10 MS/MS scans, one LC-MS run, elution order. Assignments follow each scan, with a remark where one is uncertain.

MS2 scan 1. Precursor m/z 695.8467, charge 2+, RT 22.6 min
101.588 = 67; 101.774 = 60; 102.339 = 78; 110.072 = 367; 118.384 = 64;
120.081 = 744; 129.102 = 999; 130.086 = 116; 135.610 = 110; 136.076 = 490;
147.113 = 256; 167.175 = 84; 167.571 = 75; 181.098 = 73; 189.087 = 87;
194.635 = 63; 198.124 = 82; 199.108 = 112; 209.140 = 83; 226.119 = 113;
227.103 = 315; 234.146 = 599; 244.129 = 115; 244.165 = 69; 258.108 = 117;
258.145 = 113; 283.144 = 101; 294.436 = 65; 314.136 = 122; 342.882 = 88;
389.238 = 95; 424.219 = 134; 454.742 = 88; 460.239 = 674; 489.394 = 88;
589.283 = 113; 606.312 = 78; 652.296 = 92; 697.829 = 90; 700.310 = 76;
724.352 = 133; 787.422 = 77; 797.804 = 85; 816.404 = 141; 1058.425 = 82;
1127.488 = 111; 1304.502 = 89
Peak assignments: 147.113 -> y1 | 234.146 -> y2 | 787.422 -> y7 | 244.129 -> b2 | 700.310 -> b6 | 129.102 -> y1-H2O | 130.086 -> y1-NH3 | 226.119 -> b2-H2O | 227.103 -> b2-NH3
Possible identities:
1. KDEETPKQEASK selected as M+1, 0.80

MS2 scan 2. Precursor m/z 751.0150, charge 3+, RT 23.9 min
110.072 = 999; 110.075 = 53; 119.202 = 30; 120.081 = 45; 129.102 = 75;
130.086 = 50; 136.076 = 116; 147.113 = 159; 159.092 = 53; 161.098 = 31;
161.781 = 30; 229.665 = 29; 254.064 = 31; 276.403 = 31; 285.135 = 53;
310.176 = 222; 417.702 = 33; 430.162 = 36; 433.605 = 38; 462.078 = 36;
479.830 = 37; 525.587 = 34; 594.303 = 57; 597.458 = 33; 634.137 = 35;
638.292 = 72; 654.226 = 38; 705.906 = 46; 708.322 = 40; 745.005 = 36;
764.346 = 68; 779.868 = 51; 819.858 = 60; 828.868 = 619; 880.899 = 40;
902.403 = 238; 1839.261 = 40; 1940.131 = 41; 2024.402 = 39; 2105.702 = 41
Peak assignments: 147.113 -> y1 | 310.176 -> y2 | 594.303 -> y4 | 828.868 -> b14++ | 902.403 -> b15++ | 129.102 -> y1-H2O | 130.086 -> y1-NH3 | 417.702 -> b7-NH3++ | 819.858 -> b14-H2O++ | 745.005 -> parent-NH3+++ | 285.135 -> int FH | 110.072 -> imm H | 120.081 -> imm F | 136.076 -> imm Y | 159.092 -> imm W
Possible identities:
1. EARSRNHVC[+57.0215]STWGDFHYK selected as M+1, 0.60

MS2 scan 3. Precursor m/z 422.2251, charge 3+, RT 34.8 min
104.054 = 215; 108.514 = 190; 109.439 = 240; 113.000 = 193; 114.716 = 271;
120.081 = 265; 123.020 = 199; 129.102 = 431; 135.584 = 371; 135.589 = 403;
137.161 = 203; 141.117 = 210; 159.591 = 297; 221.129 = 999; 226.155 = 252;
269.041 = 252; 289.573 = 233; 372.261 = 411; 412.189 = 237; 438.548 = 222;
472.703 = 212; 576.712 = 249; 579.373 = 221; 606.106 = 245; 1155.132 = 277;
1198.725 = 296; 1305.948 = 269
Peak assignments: none
Possible identities: no peptide assigned

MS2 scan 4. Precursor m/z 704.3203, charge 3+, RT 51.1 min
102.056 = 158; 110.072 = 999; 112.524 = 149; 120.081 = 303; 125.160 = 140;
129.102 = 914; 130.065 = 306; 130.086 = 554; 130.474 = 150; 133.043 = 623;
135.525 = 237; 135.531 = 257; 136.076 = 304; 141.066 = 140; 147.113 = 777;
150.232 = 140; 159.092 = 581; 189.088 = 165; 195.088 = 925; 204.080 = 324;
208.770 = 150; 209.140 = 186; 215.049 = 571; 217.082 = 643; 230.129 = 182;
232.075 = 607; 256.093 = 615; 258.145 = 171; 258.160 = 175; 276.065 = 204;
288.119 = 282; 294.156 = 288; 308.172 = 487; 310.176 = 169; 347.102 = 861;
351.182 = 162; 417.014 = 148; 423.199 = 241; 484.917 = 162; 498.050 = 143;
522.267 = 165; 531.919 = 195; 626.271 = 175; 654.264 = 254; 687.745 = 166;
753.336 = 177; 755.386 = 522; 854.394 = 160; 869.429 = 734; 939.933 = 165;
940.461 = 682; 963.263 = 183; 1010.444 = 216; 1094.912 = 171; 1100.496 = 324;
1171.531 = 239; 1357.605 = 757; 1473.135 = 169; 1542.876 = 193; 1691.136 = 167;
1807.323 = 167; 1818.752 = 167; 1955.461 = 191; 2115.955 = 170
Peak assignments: 147.113 -> y1 | 310.176 -> y2 | 755.386 -> y6 | 869.429 -> y7 | 940.461 -> y8 | 1100.496 -> y9 | 1171.531 -> y10 | 1357.605 -> y11 | 939.933 -> y16++ | 232.075 -> b2 | 347.102 -> b3 | 654.264 -> b6 | 753.336 -> b7 | 1010.444 -> b9 | 129.102 -> y1-H2O | 130.086 -> y1-NH3 | 204.080 -> a2 | 626.271 -> a6 | 195.088 -> int GH | 276.065 -> int C[+57.0215]D | 294.156 -> int GHV | 308.172 -> int LGH | 423.199 -> int DLGH | 110.072 -> imm H | 133.043 -> imm C(cam) | 136.076 -> imm Y | 159.092 -> imm W
Possible identities:
1. AC[+57.0215]DLGHVWAC[+57.0215]ANASRMYK selected as M+1, 0.99

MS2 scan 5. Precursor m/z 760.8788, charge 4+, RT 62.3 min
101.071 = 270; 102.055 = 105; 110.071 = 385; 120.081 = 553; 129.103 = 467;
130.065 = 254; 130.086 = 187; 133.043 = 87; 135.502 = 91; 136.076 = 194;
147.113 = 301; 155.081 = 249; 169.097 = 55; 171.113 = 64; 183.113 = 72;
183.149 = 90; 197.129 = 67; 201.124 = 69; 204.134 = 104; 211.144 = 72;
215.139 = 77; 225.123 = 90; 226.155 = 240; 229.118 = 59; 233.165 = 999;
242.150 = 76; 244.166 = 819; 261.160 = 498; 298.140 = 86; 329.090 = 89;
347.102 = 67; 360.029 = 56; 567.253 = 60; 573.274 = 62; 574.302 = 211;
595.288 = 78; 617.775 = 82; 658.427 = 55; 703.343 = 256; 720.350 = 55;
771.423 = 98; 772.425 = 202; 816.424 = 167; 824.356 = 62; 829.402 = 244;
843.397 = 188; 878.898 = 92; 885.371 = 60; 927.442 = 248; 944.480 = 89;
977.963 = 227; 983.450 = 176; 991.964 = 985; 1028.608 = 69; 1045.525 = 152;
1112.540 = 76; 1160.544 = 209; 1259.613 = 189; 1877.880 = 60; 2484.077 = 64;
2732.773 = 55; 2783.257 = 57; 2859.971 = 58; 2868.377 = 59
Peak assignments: 147.113 -> y1 | 244.166 -> y2 | 574.302 -> y5 | 703.343 -> y6 | 816.424 -> y7 | 944.480 -> y8 | 567.253 -> b5 | 843.397 -> b14++ | 927.442 -> b16++ | 991.964 -> b17++ | 1112.540 -> b19++ | 129.103 -> y1-H2O | 130.086 -> y1-NH3 | 226.155 -> y2-H2O | 983.450 -> b17-NH3++ | 298.140 -> int PAE | 329.090 -> int EGC[+57.0215]-H2O | 347.102 -> int EGC[+57.0215] | 101.071 -> imm Q | 102.055 -> imm E | 110.071 -> imm H | 133.043 -> imm C(cam) | 136.076 -> imm Y
Possible identities:
1. INHSDQSRNRYAGWPAEIQIEGC[+57.0215]IPK selected as M+1, 0.90

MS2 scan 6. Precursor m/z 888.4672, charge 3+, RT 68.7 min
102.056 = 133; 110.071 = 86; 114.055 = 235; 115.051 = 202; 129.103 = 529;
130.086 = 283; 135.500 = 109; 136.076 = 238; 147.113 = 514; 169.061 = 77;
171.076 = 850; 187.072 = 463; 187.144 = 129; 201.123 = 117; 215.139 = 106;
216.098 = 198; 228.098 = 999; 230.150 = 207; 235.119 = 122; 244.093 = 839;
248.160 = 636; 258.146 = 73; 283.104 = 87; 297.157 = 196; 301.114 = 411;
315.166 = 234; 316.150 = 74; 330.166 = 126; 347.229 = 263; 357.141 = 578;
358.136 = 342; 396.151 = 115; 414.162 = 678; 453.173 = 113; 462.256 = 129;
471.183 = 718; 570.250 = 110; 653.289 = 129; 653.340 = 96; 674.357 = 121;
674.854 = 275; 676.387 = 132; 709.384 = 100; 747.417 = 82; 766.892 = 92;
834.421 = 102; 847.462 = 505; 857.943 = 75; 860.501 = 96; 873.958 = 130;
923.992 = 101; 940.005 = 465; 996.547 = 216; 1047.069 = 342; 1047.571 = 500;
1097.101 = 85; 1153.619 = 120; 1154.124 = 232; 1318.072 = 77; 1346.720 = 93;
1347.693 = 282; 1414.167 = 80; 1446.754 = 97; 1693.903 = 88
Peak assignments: 147.113 -> y1 | 248.160 -> y2 | 347.229 -> y3 | 462.256 -> y4 | 676.387 -> y6 | 747.417 -> y7 | 860.501 -> y8 | 1346.720 -> y12 | 847.462 -> y15++ | 940.005 -> y17++ | 996.547 -> y18++ | 1047.069 -> y19++ | 1153.619 -> y22++ | 115.051 -> b1 | 358.136 -> b4 | 129.103 -> y1-H2O | 130.086 -> y1-NH3 | 230.150 -> y2-H2O | 244.093 -> int GGE | 258.146 -> int GVT | 301.114 -> int GGEG | 315.166 -> int GGVT | 316.150 -> int DVT | 330.166 -> int TLD | 102.056 -> imm E | 110.071 -> imm H | 1047.571 -> y19++ M+1 | 1154.124 -> y22++ M+1
Possible identities:
1. [+43.0058]-AGGEGGVTLGQPHLSRQDLATLDVTK, 0.85

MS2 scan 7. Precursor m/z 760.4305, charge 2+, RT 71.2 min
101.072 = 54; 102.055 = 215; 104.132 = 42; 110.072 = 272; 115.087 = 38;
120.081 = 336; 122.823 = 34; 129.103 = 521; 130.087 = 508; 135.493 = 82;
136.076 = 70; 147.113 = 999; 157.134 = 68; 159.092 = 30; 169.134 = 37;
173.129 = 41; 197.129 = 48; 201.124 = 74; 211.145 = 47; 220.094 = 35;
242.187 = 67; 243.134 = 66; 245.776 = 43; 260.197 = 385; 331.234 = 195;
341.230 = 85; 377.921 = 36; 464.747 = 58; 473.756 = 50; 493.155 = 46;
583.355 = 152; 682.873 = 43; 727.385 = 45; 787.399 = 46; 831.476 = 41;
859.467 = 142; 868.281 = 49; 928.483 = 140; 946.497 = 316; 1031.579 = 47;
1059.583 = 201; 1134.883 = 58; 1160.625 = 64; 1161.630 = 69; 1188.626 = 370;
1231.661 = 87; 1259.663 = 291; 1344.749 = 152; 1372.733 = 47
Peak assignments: 147.113 -> y1 | 260.197 -> y2 | 331.234 -> y3 | 341.230 -> b3 | 583.355 -> b5 | 859.467 -> b7 | 946.497 -> b8 | 473.756 -> b8++ | 1059.583 -> b9 | 1188.626 -> b10 | 1259.663 -> b11 | 129.103 -> y1-H2O | 130.087 -> y1-NH3 | 242.187 -> y2-H2O | 1160.625 -> y10-H2O | 928.483 -> b8-H2O | 464.747 -> b8-H2O++ | 157.134 -> a2 | 831.476 -> a7 | 1231.661 -> a11 | 173.129 -> int SL-CO | 201.124 -> int SL | 243.134 -> int LE | 102.055 -> imm E | 120.081 -> imm F | 1161.630 -> y10-H2O M+1
Possible identities:
1. LARLEFESLEALK selected as M+1, 0.99

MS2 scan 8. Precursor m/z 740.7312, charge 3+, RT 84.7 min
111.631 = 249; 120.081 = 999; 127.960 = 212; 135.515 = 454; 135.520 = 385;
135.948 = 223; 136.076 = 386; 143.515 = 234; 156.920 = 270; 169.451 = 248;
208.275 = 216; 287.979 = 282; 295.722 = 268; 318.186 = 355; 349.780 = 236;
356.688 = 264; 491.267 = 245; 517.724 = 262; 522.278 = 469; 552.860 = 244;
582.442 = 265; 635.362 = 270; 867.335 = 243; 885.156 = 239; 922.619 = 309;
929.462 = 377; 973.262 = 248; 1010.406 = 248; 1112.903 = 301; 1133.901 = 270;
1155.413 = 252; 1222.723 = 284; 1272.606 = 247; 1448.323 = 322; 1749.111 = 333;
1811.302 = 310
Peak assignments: 522.278 -> b4 | 635.362 -> b5 | 318.186 -> b5++ | 929.462 -> b7 | 120.081 -> imm F | 136.076 -> imm Y
Possible identities:
1. RLHDLMYFNTLNNIDVIK selected as M+1, 0.55

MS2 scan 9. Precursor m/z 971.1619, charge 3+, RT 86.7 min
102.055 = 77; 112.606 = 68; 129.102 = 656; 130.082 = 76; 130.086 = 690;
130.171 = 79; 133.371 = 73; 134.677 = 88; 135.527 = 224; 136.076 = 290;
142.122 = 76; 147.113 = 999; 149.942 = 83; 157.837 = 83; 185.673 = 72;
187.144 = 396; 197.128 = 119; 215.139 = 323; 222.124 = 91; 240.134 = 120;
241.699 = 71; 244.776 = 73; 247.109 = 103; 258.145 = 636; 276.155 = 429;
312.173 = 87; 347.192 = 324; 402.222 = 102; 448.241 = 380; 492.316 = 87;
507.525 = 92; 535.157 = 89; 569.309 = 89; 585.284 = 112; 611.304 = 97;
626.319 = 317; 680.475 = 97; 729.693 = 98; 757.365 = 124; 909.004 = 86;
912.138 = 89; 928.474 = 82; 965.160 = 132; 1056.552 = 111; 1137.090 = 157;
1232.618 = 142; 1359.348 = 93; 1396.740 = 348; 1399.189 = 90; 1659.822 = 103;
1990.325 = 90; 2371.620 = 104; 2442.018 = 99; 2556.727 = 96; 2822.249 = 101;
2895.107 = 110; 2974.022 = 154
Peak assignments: 147.113 -> y1 | 276.155 -> y2 | 347.192 -> y3 | 448.241 -> y4 | 611.304 -> y5 | 626.319 -> y10++ | 757.365 -> y12++ | 215.139 -> b2 | 1396.740 -> b13 | 129.102 -> y1-H2O | 130.086 -> y1-NH3 | 258.145 -> y2-H2O | 1232.618 -> y21-NH3++ | 197.128 -> b2-H2O | 187.144 -> a2 | 102.055 -> imm E | 136.076 -> imm Y
Possible identities:
1. LTVDNAVARDLIDFDDRQQIYTAEK selected as M+2, 0.90

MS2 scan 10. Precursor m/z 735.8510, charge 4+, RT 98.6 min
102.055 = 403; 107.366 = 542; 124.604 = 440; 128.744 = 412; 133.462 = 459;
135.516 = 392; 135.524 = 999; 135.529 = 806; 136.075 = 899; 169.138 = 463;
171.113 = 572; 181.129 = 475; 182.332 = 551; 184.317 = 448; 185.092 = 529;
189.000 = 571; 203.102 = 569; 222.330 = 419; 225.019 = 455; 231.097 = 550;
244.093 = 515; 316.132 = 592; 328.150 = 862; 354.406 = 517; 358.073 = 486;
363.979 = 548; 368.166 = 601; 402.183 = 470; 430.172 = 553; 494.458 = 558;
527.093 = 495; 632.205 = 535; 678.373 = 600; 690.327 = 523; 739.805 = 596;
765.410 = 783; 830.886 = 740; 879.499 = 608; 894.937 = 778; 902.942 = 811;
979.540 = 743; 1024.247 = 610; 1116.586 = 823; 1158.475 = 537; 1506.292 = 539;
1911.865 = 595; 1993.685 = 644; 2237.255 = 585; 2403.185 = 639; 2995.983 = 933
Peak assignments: 678.373 -> y5 | 765.410 -> y6 | 979.540 -> y8 | 1116.586 -> y9 | 902.942 -> y15++ | 244.093 -> b2 | 102.055 -> a1 | 136.075 -> imm Y
Possible identities:
1. ENPMANYTTIPTEVM[+15.9949]DHTISPFMRK selected as M+1, 0.55
2. ENPM[+15.9949]ANYTTIPTEVMDHTISPFMRK selected as M+1, 0.30
Same sequence; the site is what is uncertain.

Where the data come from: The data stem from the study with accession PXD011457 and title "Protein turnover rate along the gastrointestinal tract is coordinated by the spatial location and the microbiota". The specimen is from Mus musculus. Recorded for this sample: fraction: SAX fraction pH 3. Protein digestion was performed with trypsin. Which fragmentation method? HCD.